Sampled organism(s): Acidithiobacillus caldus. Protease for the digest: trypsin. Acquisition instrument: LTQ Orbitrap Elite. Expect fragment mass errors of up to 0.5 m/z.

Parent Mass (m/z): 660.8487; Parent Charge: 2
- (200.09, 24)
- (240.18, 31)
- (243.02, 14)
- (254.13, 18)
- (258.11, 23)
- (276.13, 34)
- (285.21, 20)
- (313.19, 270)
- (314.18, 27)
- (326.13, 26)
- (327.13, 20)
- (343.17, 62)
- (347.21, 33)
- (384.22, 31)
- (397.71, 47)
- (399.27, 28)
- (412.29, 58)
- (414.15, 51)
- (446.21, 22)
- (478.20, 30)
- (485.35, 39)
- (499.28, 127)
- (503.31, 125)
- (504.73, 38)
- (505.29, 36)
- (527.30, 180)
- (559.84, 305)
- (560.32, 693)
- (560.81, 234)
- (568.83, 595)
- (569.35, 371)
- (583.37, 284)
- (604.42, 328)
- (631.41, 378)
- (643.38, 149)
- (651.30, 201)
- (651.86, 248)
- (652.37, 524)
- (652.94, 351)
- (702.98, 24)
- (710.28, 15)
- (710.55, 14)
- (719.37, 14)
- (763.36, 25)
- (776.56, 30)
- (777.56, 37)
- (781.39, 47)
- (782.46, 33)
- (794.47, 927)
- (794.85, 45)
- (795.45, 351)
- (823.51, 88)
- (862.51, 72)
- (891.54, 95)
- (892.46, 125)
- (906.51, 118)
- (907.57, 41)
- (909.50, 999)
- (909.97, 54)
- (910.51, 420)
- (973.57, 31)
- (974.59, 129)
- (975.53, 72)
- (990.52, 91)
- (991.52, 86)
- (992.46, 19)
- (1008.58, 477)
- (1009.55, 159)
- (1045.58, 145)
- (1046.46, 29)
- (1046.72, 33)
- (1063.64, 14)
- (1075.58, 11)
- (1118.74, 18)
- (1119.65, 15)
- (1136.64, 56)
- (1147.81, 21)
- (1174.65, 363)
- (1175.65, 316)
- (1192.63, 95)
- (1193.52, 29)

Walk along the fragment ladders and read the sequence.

Precursor: m/z 660.8487; charge: 2+; neutral mass: 1319.683 Da.

In the y series, reading runs from the C-terminus and begins at water plus a proton (19.018):
y2 276.13: +257.11 = a gap that may be A + W, or C(+57.02) + P, or E + K/Q, or R + T (this step gives no order)
y3 347.21: +71.08 = A
y4 503.31: +156.10 = R
y5 631.41: +128.10 = K/Q
y6 794.47: +163.06 = Y
y7 909.50: +115.03 = D
y8 1008.58: +99.08 = V
y9 1136.64: +128.06 = K/Q
Whole peptide (MH+) minus the last y ion: 184.05 = a gap that may be A + L/I, or P + S (this step gives no order)

Start at 1.007 (a proton) and follow the b series from the N-terminus:
b(n) 313.19: +312.18 = possibly R + R
b(n) 412.29: +99.10 = V
b(n) 527.30: +115.01 = D
b(n) 974.59: +447.29 = a stretch that the mass alone does not identify
b(n) 1045.58: +70.99 = A
b(n) 1174.65: +129.07 = E
From the last b ion to the whole peptide (MH+, less water): 128.03 = K/Q

That gives [184.05](K/Q)VDY(K/Q)RAE(K/Q); these steps do not settle the rest.

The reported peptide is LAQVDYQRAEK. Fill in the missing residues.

184.05 Da is LA, whose residues add up to 184.121.
Peptide mass: 1319.683 Da (calculated).

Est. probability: 99%
Fragment assignments:
  909.50 y7
  794.47 y6
  568.83 y9^2
  1008.58 y8
  631.41 y5
  1174.65 b10
  604.42 y10^2
  1175.65 b10 M+1
  313.19 b3
  651.86 p-18^2
  527.30 b5
  1009.55 y8 M+1
  1045.58 b9
  974.59 b8
  503.31 y4
  892.46 y7-17
  891.54 y7-18
  990.52 y8-18
  975.53 b8 M+1
  412.29 b4
  1136.64 y9
  485.35 y4-18
  276.13 y2
  347.21 y3
  384.22 a4
  776.56 y6-18
  1046.46 b9 M+1
  258.11 y2-18
  285.21 a3